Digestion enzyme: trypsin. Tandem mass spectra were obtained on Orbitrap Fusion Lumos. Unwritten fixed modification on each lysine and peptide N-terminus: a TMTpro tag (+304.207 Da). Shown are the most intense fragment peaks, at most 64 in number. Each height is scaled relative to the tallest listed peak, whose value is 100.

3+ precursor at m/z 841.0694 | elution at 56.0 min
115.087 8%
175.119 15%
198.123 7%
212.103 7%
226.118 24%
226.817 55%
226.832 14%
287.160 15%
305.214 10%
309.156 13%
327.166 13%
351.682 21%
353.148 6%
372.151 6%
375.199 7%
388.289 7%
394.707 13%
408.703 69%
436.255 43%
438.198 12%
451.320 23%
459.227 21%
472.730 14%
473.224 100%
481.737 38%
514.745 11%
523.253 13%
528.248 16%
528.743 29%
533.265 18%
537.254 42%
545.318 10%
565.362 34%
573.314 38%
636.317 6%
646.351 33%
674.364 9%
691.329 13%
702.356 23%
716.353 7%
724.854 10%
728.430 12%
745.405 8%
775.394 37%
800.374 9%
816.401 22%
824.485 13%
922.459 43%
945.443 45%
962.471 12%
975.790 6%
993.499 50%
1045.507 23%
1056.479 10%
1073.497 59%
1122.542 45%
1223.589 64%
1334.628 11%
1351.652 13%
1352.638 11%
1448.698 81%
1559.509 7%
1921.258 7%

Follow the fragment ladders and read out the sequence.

Charge 3+ and m/z 841.0694 put the neutral mass of the precursor at 2520.186 Da.

Reading from the C-terminal end, the y series starts at water plus a proton (19.018):
y1 175.119: +156.101 = R
y3 375.199: +200.080 = maybe A + E, or C + P; order not shown
y5 533.265: +158.066 = maybe A + S, or G + T; order not shown
y6 646.351: +113.086 = L/I
y7 775.394: +129.043 = E
y8 922.459: +147.065 = F
y9 993.499: +71.040 = A
y10 1122.542: +129.043 = E
y11 1223.589: +101.047 = T
y12 1351.652: +128.063 = Q
y13 1448.698: +97.046 = P
Gap from the last y ion to MH+: 1072.50 = residues left unassigned

b series, reading in from the N-terminus, initial value a proton (1.007):
b1 436.255: +435.248 = M with the terminal +304.21
b2 573.314: +137.059 = H
b3 702.356: +129.042 = E
b4 816.401: +114.045 = N
b5 945.443: +129.042 = perhaps E
b6 1073.497: +128.054 = Q

From these steps alone: MHEN<129.042>QPQTEAFEL<158.066><200.080>R. Mass does not tell L from I, so L stands for either.

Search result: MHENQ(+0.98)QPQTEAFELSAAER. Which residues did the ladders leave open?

Q(+0.98) weighs 129.043, for the gap of 129.042.
SA weighs 158.069, for the gap of 158.066.
AE weighs 200.080, for the gap of 200.080.
Its calculated mass is 2520.188 Da, and the precursor gives 2520.186.

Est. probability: 98%
Matched peaks: {"473.22": "b5++", "1448.70": "y13+", "408.70": "b4++", "1223.59": "y11+", "1073.50": "b6+", "993.50": "y9+", "1122.54": "y10+", "945.44": "b5+", "436.26": "b1+", "922.46": "y8+", "537.25": "b6++", "573.31": "b2+", "775.39": "y7+", "646.35": "y6+", "528.74": "b6-NH3++", "226.12": "internal-QP", "1045.51": "a6+", "702.36": "b3+", "816.40": "b4+", "351.68": "b3++", "533.27": "y5+", "528.25": "b6-H2O++", "175.12": "y1+", "287.16": "b2++", "327.17": "internal-PQT", "1351.65": "y12+", "309.16": "internal-PQT-H2O", "691.33": "b9-H2O++", "1334.63": "y12-NH3+", "545.32": "a2+", "305.21": "tag ion", "724.85": "y13++", "1056.48": "b6-NH3+", "674.36": "a3+", "800.37": "b11++", "375.20": "y3+", "198.12": "internal-QP-CO", "372.15": "internal-NQ(+0.98)Q"}